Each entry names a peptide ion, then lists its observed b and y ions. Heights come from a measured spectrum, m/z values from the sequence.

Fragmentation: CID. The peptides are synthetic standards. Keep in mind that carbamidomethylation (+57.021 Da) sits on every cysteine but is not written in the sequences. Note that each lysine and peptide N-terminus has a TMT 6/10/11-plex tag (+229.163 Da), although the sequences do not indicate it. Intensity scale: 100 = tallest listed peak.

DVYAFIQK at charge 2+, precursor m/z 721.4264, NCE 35
345.197 83.0 (b(1))
376.276 36.0 (y(1))
418.266 4.0 (y(5)²⁺)
444.266 52.0 (b(2))
504.334 58.0 (y(2))
549.331 6.0 (y(7)²⁺)
607.329 100.0 (b(3))
617.418 53.0 (y(3))
678.366 89.0 (b(4))
764.487 48.0 (y(4))
825.434 44.0 (b(5))
835.524 46.0 (y(5))
938.518 27.0 (b(6))
998.587 32.0 (y(6))
1066.577 20.0 (b(7))
1097.656 9.0 (y(7))

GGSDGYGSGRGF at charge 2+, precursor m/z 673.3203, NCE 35
287.192 2.0 (b(1))
344.213 2.0 (b(2))
431.245 3.0 (b(3))
436.230 1.0 (y(4))
523.262 2.0 (y(5))
546.272 97.0 (b(4))
562.270 30.0 (b(10)²⁺)
580.284 3.0 (y(6))
590.781 6.0 (b(11)²⁺)
603.294 7.0 (b(5))
743.347 2.0 (y(7))
766.357 12.0 (b(6))
800.369 100.0 (y(8))
823.378 7.0 (b(7))
910.410 6.0 (b(8))
915.396 2.0 (y(9))
967.432 4.0 (b(9))
1002.428 1.0 (y(10))
1059.449 2.0 (y(11))

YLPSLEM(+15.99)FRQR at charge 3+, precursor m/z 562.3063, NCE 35
506.318 1.0 (b(2))
541.774 100.0 (y(8)²⁺)
690.402 2.0 (b(4))
691.871 1.0 (b(9)²⁺)
755.900 2.0 (b(10)²⁺)
932.529 1.0 (b(6))

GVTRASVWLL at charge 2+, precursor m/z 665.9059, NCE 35
245.186 3.0 (y(2))
287.192 3.0 (b(1))
357.727 1.0 (b(5)²⁺)
386.260 2.0 (b(2))
401.243 4.0 (b(6)²⁺)
431.265 1.0 (y(3))
450.777 7.0 (b(7)²⁺)
487.308 2.0 (b(3))
522.814 4.0 (y(9)²⁺)
530.334 12.0 (y(4))
543.817 39.0 (b(8)²⁺)
600.359 100.0 (b(9)²⁺)
617.366 16.0 (y(5))
643.409 7.0 (b(4))
801.478 2.0 (b(6))
844.504 1.0 (y(7))
900.546 8.0 (b(7))
945.552 4.0 (y(8))
1044.620 2.0 (y(9))
1086.626 10.0 (b(8))

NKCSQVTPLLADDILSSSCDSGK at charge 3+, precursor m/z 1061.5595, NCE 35
344.213 2.5 (b(1))
376.276 17.5 (y(1))
433.297 12.5 (y(2))
474.770 5.0 (b(4)²⁺)
520.329 57.5 (y(3))
528.745 5.0 (y(8)²⁺)
538.800 15.0 (b(5)²⁺)
585.287 5.0 (y(9)²⁺)
588.334 35.0 (b(6)²⁺)
635.356 12.5 (y(4))
638.858 75.0 (b(7)²⁺)
641.829 5.0 (y(10)²⁺)
699.343 5.0 (y(11)²⁺)
701.471 5.0 (b(2))
743.926 45.0 (b(9)²⁺)
756.856 5.0 (y(12)²⁺)
792.375 2.5 (y(13)²⁺)
795.387 40.0 (y(5))
800.468 55.0 (b(10)²⁺)
835.987 32.5 (b(11)²⁺)
848.917 5.0 (y(14)²⁺)
861.502 7.5 (b(3))
882.419 55.0 (y(6))
893.500 37.5 (b(12)²⁺)
905.459 7.5 (y(15)²⁺)
948.534 12.5 (b(4))
951.014 87.5 (b(13)²⁺)
953.985 45.0 (y(16)²⁺)
969.451 67.5 (y(7))
1004.509 17.5 (y(17)²⁺)
1007.556 100.0 (b(14)²⁺)
1054.043 5.0 (y(18)²⁺)
1056.483 10.0 (y(8))
1064.098 5.0 (b(15)²⁺)
1076.592 7.5 (b(5))
1107.614 47.5 (b(16)²⁺)
1151.130 20.0 (b(17)²⁺)
1161.589 5.0 (y(20)²⁺)
1169.567 87.5 (y(9))
1175.661 30.0 (b(6))
1194.646 17.5 (b(18)²⁺)
1274.661 20.0 (b(19)²⁺)
1276.708 65.0 (b(7))
1282.651 30.0 (y(10))
1332.175 57.5 (b(20)²⁺)
1373.761 5.0 (b(8))
1375.691 15.0 (b(21)²⁺)
1397.678 32.5 (y(11))
1404.201 20.0 (b(22)²⁺)
1420.233 2.5 (y(22)²⁺)
1486.845 7.5 (b(9))
1512.705 37.5 (y(12))
1583.742 30.0 (y(13))
1599.929 5.0 (b(10))
1670.966 2.5 (b(11))
1696.826 10.0 (y(14))
1809.910 2.5 (y(15))
1906.963 17.5 (y(16))

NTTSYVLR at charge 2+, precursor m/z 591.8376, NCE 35
175.119 16.0 (y(1))
288.203 4.0 (y(2))
344.213 22.0 (b(1))
369.711 5.0 (y(6)²⁺)
387.271 4.0 (y(3))
445.261 11.0 (b(2))
546.308 11.0 (b(3))
550.335 6.0 (y(4))
633.341 24.0 (b(4))
637.367 10.0 (y(5))
738.414 22.0 (y(6))
796.404 70.0 (b(5))
839.462 38.0 (y(7))
895.472 100.0 (b(6))
1008.556 59.0 (b(7))

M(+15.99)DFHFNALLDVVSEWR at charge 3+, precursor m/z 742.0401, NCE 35
361.198 21.1 (y(2))
377.206 44.7 (b(1))
388.684 21.1 (b(4)²⁺)
462.218 23.7 (b(5)²⁺)
490.241 60.5 (y(3))
492.233 39.5 (b(2))
519.239 50.0 (b(6)²⁺)
554.758 86.9 (b(7)²⁺)
558.806 2.6 (y(9)²⁺)
577.273 34.2 (y(4))
611.300 100.0 (b(8)²⁺)
639.301 10.5 (b(3))
651.346 7.9 (y(11)²⁺)
667.842 21.1 (b(9)²⁺)
676.341 39.5 (y(5))
724.880 18.4 (y(12)²⁺)
725.355 73.7 (b(10)²⁺)
774.890 26.3 (b(11)²⁺)
775.410 50.0 (y(6))
776.360 26.3 (b(4))
793.410 5.3 (y(13)²⁺)
824.424 29.0 (b(12)²⁺)
866.944 57.9 (y(14)²⁺)
867.940 52.6 (b(13)²⁺)
890.437 68.4 (y(7))
923.428 73.7 (b(5))
924.457 65.8 (y(15)²⁺)
932.461 10.5 (b(14)²⁺)
1003.521 52.6 (y(8))
1025.501 39.5 (b(15)²⁺)
1037.471 5.3 (b(6))
1108.508 7.9 (b(7))
1116.605 18.4 (y(9))
1187.642 13.2 (y(10))
1301.685 13.2 (y(11))
1448.753 2.6 (y(12))
1449.703 2.6 (b(10))

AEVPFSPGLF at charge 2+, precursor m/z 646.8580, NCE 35
279.170 3.1 (y(2))
301.207 1.0 (b(1))
430.250 2.1 (b(2))
433.245 75.2 (y(4))
520.277 14.4 (y(5))
529.318 26.8 (b(3))
626.371 1.0 (b(4))
764.398 14.4 (y(7))
773.440 17.5 (b(5))
860.472 100.0 (b(6))
992.509 1.0 (y(9))
1014.546 18.6 (b(8))
1127.630 1.0 (b(9))

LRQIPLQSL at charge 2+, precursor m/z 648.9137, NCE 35
219.134 2.0 (y(2))
343.254 1.0 (b(1))
347.193 3.0 (y(3))
370.753 4.0 (b(4)²⁺)
419.279 9.0 (b(5)²⁺)
475.821 11.0 (b(6)²⁺)
499.355 3.0 (b(2))
539.850 100.0 (b(7)²⁺)
557.329 18.0 (y(5))
583.366 46.0 (b(8)²⁺)
627.414 7.0 (b(3))
670.413 2.0 (y(6))
740.498 34.0 (b(4))
950.635 16.0 (b(6))
954.573 3.0 (y(8))
1078.693 8.0 (b(7))

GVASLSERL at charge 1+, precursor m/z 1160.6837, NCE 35
386.260 13.0 (b(2))
417.246 2.0 (y(3))
457.297 19.0 (b(3))
504.278 4.0 (y(4))
544.329 34.0 (b(4))
617.362 6.0 (y(5))
657.413 41.0 (b(5))
704.394 6.0 (y(6))
744.445 30.0 (b(6))
775.431 6.0 (y(7))
873.488 74.0 (b(7))
874.499 10.0 (y(8))
1029.589 100.0 (b(8))

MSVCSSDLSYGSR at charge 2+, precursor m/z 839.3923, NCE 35
361.211 11.0 (b(1))
448.243 15.0 (b(2))
482.236 5.0 (y(4))
547.311 12.0 (b(3))
569.268 8.0 (y(5))
682.352 100.0 (y(6))
707.342 11.0 (b(4))
794.374 17.0 (b(5))
797.379 5.0 (y(7))
881.406 4.0 (b(6))
884.411 4.0 (y(8))
971.443 12.0 (y(9))
996.433 89.0 (b(7))
1109.517 12.0 (b(8))
1131.474 20.0 (y(10))
1196.549 10.0 (b(9))
1230.542 9.0 (y(11))
1317.574 23.0 (y(12))
1359.612 2.0 (b(10))
1416.634 3.0 (b(11))
1503.666 5.0 (b(12))

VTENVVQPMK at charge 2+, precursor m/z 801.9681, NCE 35
329.239 12.0 (b(1))
376.276 19.0 (y(1))
430.286 6.0 (b(2))
507.316 4.0 (y(2))
559.329 16.0 (b(3))
604.369 100.0 (y(3))
673.372 21.0 (b(4))
732.428 19.0 (y(4))
772.440 41.0 (b(5))
831.496 28.0 (y(5))
871.509 38.0 (b(6))
930.564 8.0 (y(6))
999.567 57.0 (b(7))
1044.607 13.0 (y(7))
1173.650 5.0 (y(8))
1227.661 7.0 (b(9))
1274.698 17.0 (y(9))

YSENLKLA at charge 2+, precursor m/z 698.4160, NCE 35
393.234 13.0 (b(1))
394.266 2.0 (y(5)²⁺)
480.266 6.0 (b(2))
560.397 11.0 (y(3))
597.350 100.0 (b(6)²⁺)
609.308 19.0 (b(3))
653.892 46.0 (b(7)²⁺)
673.481 6.0 (y(4))
723.351 10.0 (b(4))
787.524 16.0 (y(5))
836.435 11.0 (b(5))
916.567 7.0 (y(6))
1003.599 26.0 (y(7))